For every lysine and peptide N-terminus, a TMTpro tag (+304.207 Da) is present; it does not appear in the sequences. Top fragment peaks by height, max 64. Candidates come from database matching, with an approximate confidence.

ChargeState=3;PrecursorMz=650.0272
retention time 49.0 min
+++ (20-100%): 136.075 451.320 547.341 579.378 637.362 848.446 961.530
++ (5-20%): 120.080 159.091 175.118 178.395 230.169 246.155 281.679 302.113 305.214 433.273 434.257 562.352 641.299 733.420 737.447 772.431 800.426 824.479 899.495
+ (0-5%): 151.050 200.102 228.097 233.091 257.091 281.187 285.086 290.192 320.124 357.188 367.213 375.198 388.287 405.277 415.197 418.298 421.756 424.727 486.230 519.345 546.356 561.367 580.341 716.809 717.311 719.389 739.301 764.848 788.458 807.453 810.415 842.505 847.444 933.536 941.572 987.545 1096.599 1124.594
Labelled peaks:
451.320  y1
579.378  y2
290.192  y2(2+)
737.447  y4
824.479  y5
987.545  y6
434.257  b1
547.341  b2
733.420  b3
848.446  b4
961.530  b5
1124.594  b6
561.367  y2-18
562.352  y2-17
281.679  y2-17(2+)
807.453  y5-17
519.345  a2
933.536  a5
1096.599  a6
200.102  AQ internal
302.113  WD internal
415.197  IWD internal
136.075  imm. Y
159.091  imm. W
305.214  intact tag
Top hit: EIWDLYSSAQK (prob. 99%)
Formula: C77[13C]14H140N16[15N]4O26; Theoretical neutral mass: 1947.0599 Da; Intensity explained: 69%; Bonds covered: 9 of 10; Protein: Transcriptional regulatory protein GAT1 (GAT1, P43574); Neutral mass: 1947.060 Da; Order not shown by the fragments: S8-A9

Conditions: The origin of the sample is Saccharomyces cerevisiae. The study profiles proteome and phosphoproteome changes during S-phase progression and mitotic arrest in budding yeast. Triplicate cultures were synchronized in G1 with alpha factor and released into fresh medium (harvested at 30 and 40 min, early and late S-phase) or into nocodazole (harvested at 90 min, mitotic arrest). Samples were multiplexed with TMT isobaric tags. Recorded for this sample: strain: W303; material: cells; genotype: wild type; medium: YEPD (yeast extract, peptone, glucose); method: TMT isobaric labelling. Enzyme used for proteolysis: trypsin. Fragmentation | HCD.